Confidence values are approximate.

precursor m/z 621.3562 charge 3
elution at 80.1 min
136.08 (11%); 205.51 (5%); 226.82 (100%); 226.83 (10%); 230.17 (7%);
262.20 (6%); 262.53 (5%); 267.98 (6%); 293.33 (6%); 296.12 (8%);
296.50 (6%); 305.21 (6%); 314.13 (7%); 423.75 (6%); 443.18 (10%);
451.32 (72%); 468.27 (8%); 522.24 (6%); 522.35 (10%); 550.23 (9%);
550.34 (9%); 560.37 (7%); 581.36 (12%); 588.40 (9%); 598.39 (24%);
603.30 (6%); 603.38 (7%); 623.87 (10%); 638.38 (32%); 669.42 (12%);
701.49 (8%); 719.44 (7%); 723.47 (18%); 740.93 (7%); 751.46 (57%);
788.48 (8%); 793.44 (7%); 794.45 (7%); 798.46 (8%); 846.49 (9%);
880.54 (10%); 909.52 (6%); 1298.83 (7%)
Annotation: 451.32 is y(1) +K[TMTpro] | 598.39 is y(2) +F | 669.42 is y(3) +A | 798.46 is y(4) +E | 468.27 is b(1) +[TMTpro]-Y | 581.36 is b(2) +L | 638.38 is b(3) +G | 751.46 is b(4) +L | 723.47 is a(4) | 296.12 is int PSE-H2O | 314.13 is int PSE | 443.18 is int PSEE | 136.08 is imm. Y | 305.21 is cleaved tag
Best candidate: [TMTpro]-YLGLPSEEAFK[TMTpro] (very strong, 99%)
Calculated mass: 1861.0482 Da
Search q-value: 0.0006
Precursor neutral mass: 1861.047 Da
Residues the ladder does not order: P5-E7

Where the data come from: The protein sample was treated with trypsin for digestion. MS/MS acquired on Orbitrap Fusion Lumos.